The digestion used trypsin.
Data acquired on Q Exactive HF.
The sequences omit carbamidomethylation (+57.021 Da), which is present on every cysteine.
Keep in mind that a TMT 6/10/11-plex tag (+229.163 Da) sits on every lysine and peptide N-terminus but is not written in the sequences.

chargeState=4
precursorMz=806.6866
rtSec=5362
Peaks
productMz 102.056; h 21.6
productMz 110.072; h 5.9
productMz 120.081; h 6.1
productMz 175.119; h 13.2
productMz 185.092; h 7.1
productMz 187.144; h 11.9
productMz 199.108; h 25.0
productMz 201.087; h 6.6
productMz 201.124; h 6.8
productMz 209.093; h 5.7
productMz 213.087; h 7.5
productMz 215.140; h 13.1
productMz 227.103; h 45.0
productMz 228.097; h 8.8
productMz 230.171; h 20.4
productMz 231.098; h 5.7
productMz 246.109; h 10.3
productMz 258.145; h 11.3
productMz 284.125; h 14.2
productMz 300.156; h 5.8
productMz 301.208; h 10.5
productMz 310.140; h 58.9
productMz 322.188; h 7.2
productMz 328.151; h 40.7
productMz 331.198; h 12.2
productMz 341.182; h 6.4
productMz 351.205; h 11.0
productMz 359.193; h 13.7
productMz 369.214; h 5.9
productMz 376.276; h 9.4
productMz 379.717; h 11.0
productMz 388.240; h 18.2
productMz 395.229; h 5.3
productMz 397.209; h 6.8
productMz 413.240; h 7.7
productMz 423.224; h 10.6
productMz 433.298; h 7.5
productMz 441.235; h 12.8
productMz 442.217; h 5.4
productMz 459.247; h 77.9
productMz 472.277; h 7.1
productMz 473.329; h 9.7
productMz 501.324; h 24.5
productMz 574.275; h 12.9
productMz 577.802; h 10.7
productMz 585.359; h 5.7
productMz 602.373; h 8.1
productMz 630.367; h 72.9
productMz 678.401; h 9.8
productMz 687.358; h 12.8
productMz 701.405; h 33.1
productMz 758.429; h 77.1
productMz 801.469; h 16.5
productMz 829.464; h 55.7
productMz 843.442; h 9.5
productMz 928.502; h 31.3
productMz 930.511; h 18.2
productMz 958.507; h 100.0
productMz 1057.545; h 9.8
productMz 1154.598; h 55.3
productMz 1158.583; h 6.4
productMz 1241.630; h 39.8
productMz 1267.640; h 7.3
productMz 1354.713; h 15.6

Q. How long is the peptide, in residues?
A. Length: 29 residues.

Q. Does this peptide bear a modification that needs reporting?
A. No reportable modification.

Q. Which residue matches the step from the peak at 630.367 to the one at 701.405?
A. Spacing 71.038 -> alanine (A), residue mass 71.037.

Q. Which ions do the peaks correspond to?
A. 175.119 = y1 | 322.188 = y2 | 459.247 = y3 | 574.275 = y4 | 687.358 = y5 | 928.502 = y8 | 1057.545 = y9 | 1154.598 = y10 | 577.802 = y10(2+) | 1241.630 = y11 | 1354.713 = y12 | 301.208 = b1 | 388.240 = b2 | 501.324 = b3 | 630.367 = b4 | 701.405 = b5 | 758.429 = b6 | 829.464 = b7 | 958.507 = b8 | 441.235 = y3-H2O | 442.217 = y3-NH3 | 1267.640 = b11-H2O | 473.329 = a3 | 602.373 = a4 | 801.469 = a7 | 930.511 = a8 | 185.092 = internal-SP | 187.144 = internal-TI-CO | 199.108 = internal-EP-CO | 201.087 = internal-EA | 201.124 = internal-SL | 209.093 = internal-EP-H2O | 213.087 = internal-ET-H2O | 215.140 = internal-TI | 227.103 = internal-EP | 228.097 = internal-TSG-H2O | 231.098 = internal-ET | 246.109 = internal-TSG | 258.145 = internal-SGL | 284.125 = internal-PEG | 300.156 = internal-EGL | 310.140 = internal-PET-H2O | 328.151 = internal-PET | 359.193 = internal-ITSG | 397.209 = internal-PEGL | 413.240 = internal-LAID | 102.056 = imm E | 110.072 = imm H | 120.081 = imm F | 230.171 = intact tag

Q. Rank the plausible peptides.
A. ASLEAGAEPETIITSGLISPEGLAIDHFR, high, 99%
Likely also present: NLQEEISDLTEQLGSTGK/3 at m/z 807.44, with 376.276 = y1 | 433.298 = y2 | 585.359 = b3 | 678.401 = y5 | 843.442 = b5 | 1158.583 = b8